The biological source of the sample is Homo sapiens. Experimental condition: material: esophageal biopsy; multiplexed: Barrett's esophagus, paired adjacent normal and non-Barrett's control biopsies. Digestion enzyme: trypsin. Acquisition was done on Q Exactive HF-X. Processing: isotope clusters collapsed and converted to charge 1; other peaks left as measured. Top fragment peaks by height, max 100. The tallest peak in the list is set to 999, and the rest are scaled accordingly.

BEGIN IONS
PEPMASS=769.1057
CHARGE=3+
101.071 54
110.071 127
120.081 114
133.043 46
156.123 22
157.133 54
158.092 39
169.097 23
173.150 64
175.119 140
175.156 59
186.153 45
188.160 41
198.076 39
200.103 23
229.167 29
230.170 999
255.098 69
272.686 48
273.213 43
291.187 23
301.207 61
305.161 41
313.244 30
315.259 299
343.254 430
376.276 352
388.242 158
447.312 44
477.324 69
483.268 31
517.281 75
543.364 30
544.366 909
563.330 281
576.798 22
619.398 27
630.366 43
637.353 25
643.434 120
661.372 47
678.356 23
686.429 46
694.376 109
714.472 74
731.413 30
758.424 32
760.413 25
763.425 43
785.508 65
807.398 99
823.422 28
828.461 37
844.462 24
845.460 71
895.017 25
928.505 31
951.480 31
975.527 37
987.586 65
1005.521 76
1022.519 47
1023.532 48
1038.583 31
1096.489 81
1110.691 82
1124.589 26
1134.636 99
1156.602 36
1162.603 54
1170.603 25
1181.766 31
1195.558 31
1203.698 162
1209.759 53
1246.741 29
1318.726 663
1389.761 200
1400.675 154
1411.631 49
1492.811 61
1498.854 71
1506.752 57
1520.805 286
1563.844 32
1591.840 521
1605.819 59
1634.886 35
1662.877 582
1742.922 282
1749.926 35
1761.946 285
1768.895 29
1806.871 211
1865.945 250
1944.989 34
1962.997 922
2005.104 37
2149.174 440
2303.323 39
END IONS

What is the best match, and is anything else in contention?
1) [TMT6plex]-ASELTK[TMT6plex]DDAMAAVPAK[TMT6plex], probability 99%

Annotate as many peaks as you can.
cleaved tag 230.170
y3++ 272.686
a1+ 273.213
b1+ 301.207
y1+ 376.276
b2+ 388.242
y2+ 447.312
b3+ 517.281
y3+ 544.366
b4+ 630.366
y4+ 643.434
y5+ 714.472
b5+ 731.413
precursor-NH3+++ 763.425
y6+ 785.508
b12-NH3++ 823.422
y13++ 895.017
y8+ 987.586
b7+ 1203.698
b8+ 1318.726
b9+ 1389.761
a10+ 1492.811
b10+ 1520.805
a11+ 1563.844
b11+ 1591.840
a12+ 1634.886
b12+ 1662.877
b13+ 1761.946
y15+ 2005.104

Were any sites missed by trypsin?
Missed after K6; count 1.

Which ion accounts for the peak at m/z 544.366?
m/z 544.366 is assigned as y3+, that is, the last 3 residues (PAK), charge 1+.

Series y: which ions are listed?
y1, y2, y3, y4, y5, y6, y8, y13 and y15.

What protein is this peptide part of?
Protein diaphanous homolog 1 (DIAPH1, O60610), residues 1234 to 1249.